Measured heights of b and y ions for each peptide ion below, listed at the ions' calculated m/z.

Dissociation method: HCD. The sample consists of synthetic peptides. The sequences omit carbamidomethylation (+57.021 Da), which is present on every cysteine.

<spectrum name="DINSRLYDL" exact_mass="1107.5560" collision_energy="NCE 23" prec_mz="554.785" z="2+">
<mass_to_charge>132.10 229.12 247.13 343.16 410.19 430.19 431.72 440.73 489.24 523.28 586.29 679.38 699.38 862.44 880.45 977.47</mass_to_charge>
<intensity>22 33 40 6 8 2 3 4 18 2 10 3 17 51 100 45</intensity>
<ann>"y1" "b2" "y2" "b3" "y3" "b4" "b7++" "y7++" "b8++" "y4" "b5" "y5" "b6" "b7" "y7" "b8"</ann>
</spectrum>

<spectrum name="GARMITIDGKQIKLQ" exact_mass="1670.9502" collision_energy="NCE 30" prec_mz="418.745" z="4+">
<mass_to_charge>129.07 143.09 147.08 208.61 260.16 285.17 315.20 315.67 379.25 388.26 407.76 416.21 465.27 501.34 521.82 529.29 572.34 586.32 629.40 630.34 814.51 929.54</mass_to_charge>
<intensity>4 3 43 2 23 45 3 9 4 16 27 33 100 10 29 29 13 6 14 28 4 17</intensity>
<ann>"b2" "b3++" "y1" "b4++" "y2" "b3" "y5++" "b6++" "y6++" "y3" "y7++" "b4" "y8++" "y4" "y9++" "b5" "y10++" "b11++" "y5" "b6" "y7" "y8"</ann>
</spectrum>

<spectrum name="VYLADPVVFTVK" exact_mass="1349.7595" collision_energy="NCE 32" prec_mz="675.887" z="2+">
<mass_to_charge>147.11 246.18 263.14 346.72 347.23 376.22 395.25 447.26 452.76 494.30 562.29 593.37 659.34 692.43 758.41 789.49 857.48 904.51 975.55 1088.64 1251.70</mass_to_charge>
<intensity>4 3 100 1 11 19 7 3 2 23 2 13 3 3 2 68 1 26 38 31 3</intensity>
<ann>"y1" "y2" "b2" "y6++" "y3" "b3" "y7++" "b4" "y8++" "y4" "b5" "y5" "b6" "y6" "b7" "y7" "b8" "y8" "y9" "y10" "y11"</ann>
</spectrum>

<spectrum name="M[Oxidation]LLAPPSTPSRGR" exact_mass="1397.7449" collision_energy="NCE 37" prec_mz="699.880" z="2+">
<mass_to_charge>175.12 261.13 374.21 429.23 445.25 477.76 513.28 569.82 572.33 626.36 857.46 954.51 1025.55</mass_to_charge>
<intensity>18 44 53 21 6 100 18 10 14 8 17 63 13</intensity>
<ann>"y1" "b2" "b3" "y8++" "b4" "y9++" "y10++" "y11++" "y5" "y12++" "y8" "y9" "y10"</ann>
</spectrum>

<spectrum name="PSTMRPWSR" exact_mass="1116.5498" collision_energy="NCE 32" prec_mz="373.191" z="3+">
<mass_to_charge>175.12 185.09 262.15 273.15 286.14 287.14 351.20 416.72 448.23 467.24 510.76 545.28 573.28</mass_to_charge>
<intensity>29 4 5 3 3 1 2 7 6 23 100 48 1</intensity>
<ann>"y1" "b2" "y2" "y4++" "b3" "b5++" "y5++" "y6++" "y3" "y7++" "y8++" "y4" "b5"</ann>
</spectrum>

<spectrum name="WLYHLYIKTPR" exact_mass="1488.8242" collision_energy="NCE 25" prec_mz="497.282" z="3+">
<mass_to_charge>175.12 187.11 251.16 272.17 300.17 307.70 373.22 389.23 438.72 445.78 463.23 495.27 501.31 514.31 595.84 600.29 614.40 652.38 713.38 777.46 876.44 890.55 989.52 1027.60</mass_to_charge>
<intensity>1 1 2 37 12 2 11 2 1 4 1 1 13 18 100 1 5 41 1 7 2 7 1 1</intensity>
<ann>"y1" "y3++" "y4++" "y2" "b2" "y5++" "y3" "y6++" "b6++" "y7++" "b3" "b7++" "y4" "y8++" "y9++" "b4" "y5" "y10++" "b5" "y6" "b6" "y7" "b7" "y8"</ann>
</spectrum>

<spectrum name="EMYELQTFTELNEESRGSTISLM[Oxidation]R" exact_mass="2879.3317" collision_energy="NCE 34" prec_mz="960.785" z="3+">
<mass_to_charge>175.12 261.09 424.15 553.20 804.90 869.43 919.95 993.48 1044.01 1108.04 1164.58 1229.10</mass_to_charge>
<intensity>63 100 51 33 32 14 59 51 70 54 36 16</intensity>
<ann>"y1" "b2" "b3" "b4" "y14++" "y15++" "y16++" "y17++" "y18++" "y19++" "y20++" "y21++"</ann>
</spectrum>

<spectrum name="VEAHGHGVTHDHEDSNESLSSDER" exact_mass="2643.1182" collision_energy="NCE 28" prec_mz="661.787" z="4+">
<mass_to_charge>297.13 304.16 394.20 419.19 506.22 574.91 593.25 617.93 646.94 706.34 793.37 804.84 806.01 861.86 926.39 969.90</mass_to_charge>
<intensity>7 22 4 6 22 17 100 38 35 29 20 6 6 17 21 28</intensity>
<ann>"y5++" "y2" "b8++" "y3" "y4" "b16+++" "y5" "b17+++" "b18+++" "y6" "y7" "b15++" "y22+++" "b16++" "b17++" "b18++"</ann>
</spectrum>